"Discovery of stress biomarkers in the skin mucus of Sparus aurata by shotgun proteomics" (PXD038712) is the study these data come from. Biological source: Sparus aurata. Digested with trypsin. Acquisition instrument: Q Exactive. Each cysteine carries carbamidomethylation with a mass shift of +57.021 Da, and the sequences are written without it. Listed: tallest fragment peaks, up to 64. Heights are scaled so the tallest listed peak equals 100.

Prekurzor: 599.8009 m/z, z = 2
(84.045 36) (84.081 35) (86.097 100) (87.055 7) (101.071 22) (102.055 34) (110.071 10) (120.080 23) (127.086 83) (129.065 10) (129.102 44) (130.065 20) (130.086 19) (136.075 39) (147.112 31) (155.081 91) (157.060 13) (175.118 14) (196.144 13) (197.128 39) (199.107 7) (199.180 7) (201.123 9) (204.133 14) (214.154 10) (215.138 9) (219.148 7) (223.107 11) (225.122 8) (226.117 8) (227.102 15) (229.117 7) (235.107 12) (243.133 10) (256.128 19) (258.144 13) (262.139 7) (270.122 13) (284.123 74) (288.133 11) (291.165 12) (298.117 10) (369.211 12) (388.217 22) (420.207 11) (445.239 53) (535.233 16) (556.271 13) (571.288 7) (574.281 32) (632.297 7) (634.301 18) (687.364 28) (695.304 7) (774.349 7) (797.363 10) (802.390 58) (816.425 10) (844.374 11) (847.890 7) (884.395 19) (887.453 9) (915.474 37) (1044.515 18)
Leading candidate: GPEIDIEGPSGK
Certainty: toss-up, 50%
Not ruled out: GPELDIEGPSGK (toss-up, 50%)
Measured neutral mass: 1197.587 Da
Marked peaks (best match): 84.045 imm. E-H2O; 84.081 imm. K-NH3; 86.097 imm. L/I; 102.055 imm. E; 127.086 a2; 129.102 y1-H2O; 130.086 y1-NH3; 147.112 y1; 155.081 b2; 199.107 int(PE-CO); 201.123 int(ID-CO); 204.133 y2; 215.138 int(EI-CO); 225.122 int(EI-H2O); 227.102 int(PE); 229.117 int(ID); 243.133 int(EI); 256.128 a3; 284.123 b3; 291.165 y3; 388.217 y4; 445.239 y5; 556.271 y6-H2O; 571.288 y11++; 574.281 y6; 687.364 y7; 802.390 y8; 915.474 y9; 1044.515 y10
Looks chimeric with: EWSYVDSADK, charge 2, m/z 600.26; its peaks: 262.139 y2; 420.207 y4; 535.233 y5; 634.301 y6; 797.363 y7; 884.395 y8